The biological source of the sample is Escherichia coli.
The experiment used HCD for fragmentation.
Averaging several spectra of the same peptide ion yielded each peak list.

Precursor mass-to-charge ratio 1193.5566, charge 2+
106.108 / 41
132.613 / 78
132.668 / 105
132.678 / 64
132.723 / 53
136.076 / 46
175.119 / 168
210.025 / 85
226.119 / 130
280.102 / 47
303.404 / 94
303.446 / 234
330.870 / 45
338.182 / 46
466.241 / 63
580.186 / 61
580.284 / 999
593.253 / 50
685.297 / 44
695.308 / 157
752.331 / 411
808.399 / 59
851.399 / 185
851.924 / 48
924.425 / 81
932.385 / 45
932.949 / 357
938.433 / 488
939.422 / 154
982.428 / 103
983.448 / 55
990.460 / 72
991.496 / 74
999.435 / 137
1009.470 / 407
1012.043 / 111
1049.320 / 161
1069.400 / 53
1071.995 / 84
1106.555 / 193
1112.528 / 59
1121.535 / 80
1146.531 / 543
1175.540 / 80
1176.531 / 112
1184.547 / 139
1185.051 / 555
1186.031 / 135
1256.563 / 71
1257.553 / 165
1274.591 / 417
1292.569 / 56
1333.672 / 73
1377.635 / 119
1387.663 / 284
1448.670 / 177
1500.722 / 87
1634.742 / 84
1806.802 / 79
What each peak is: 175.12 -> y1 +R, 338.18 -> y2 +Y, 466.24 -> y3 +Q, 580.28 -> y4 +N, 695.31 -> y5 +N(+0.98), 752.33 -> y6 +G, 851.40 -> y7 +V, 938.43 -> y8 +S, 1009.47 -> y9 +A, 1146.53 -> y10 +H, 1274.59 -> y11 +Q, 1387.66 -> y12 +I, 932.95 -> y16^2+, 990.46 -> y17^2+ +D, 1072.00 -> y18^2+ +Y, 1121.54 -> y19^2+ +V, 999.44 -> b9, 1112.53 -> b10 +I, 1377.64 -> b12 +QH, 1448.67 -> b13 +A, 1806.80 -> b17, 1256.56 -> y11-H2O, 1257.55 -> y11-NH3, 924.43 -> y16-NH3^2+, 226.12 -> b3-H2O, 982.43 -> b9-NH3, 1184.55 -> prec-H2O^2+, 1185.05 -> prec-NH3^2+, 136.08 -> immonium Y, 939.42 -> y8 isotope, 983.45 -> b9-NH3 isotope
Ranked matches:
#1 GSVYDYSNLIQHASVGN(+0.98)NQYR (prob. 95%)
Modifications: deamidation on N17; Calculated monoisotopic mass: 2385.0986 Da; Share of listed intensity explained: 74%; Cleavages seen: 16 of 20; Residues whose order the peaks leave open: G1-S2, Y6-L9